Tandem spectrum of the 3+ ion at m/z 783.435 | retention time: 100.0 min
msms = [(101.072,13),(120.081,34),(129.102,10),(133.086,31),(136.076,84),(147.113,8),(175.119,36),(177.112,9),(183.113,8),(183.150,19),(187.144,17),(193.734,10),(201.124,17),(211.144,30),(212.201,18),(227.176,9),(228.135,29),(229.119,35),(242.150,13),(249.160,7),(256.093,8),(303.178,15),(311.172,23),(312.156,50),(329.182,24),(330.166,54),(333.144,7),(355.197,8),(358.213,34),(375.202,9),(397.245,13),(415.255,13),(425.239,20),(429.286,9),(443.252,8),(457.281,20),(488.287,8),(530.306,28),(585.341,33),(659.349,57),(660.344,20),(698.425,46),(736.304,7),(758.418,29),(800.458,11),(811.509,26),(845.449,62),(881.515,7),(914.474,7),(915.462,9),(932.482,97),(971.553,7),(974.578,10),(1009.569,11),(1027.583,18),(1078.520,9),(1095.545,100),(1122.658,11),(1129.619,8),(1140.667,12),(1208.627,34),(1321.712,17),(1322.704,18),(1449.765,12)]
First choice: LN[Deamidated]TIPLFVQLLYSSVENIQR
How sure: very high
Modifications: deamidation on N2 | Share of listed intensity explained: 80% | Cleavages seen: 15 of 19 | Organism: Homo sapiens | Neutral mass: 2347.283 Da | Order not fixed by the main ion series: L1-N2, P5-F7, N17-I18
Peak labels:
ion	m/z
Imm-Q	101.072
Imm-F	120.081
Imm-Y	136.076
y1	175.119
internal-IP-CO	183.150
a2	201.124
internal-IP	211.144
internal-LL	227.176
internal-VQ	228.135
b2	229.119
internal-QL	242.150
y2	303.178
b3-H2O	312.156
b3	330.166
internal-PLF	358.213
internal-FVQ	375.202
a4	415.255
b4-H2O	425.239
b4	443.252
internal-PLFV	457.281
internal-LFVQ	488.287
y4	530.306
internal-PLFVQ	585.341
y5	659.349
internal-PLFVQL	698.425
y6	758.418
b7	800.458
y7	845.449
b8-H2O	881.515
y8-H2O	914.474
y8-NH3	915.462
y8	932.482
b9-H2O	1009.569
b9	1027.583
y9-NH3	1078.520
y9	1095.545
b10-H2O	1122.658
b10	1140.667
y10	1208.627
y11	1321.712
y11 iso1	1322.704
y12	1449.765

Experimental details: organism=Homo sapiens. Sample conditions: material: saliva; clinical group: healthy; fraction: 5. The proteins underwent trypsin digestion. Precursors were fragmented using HCD.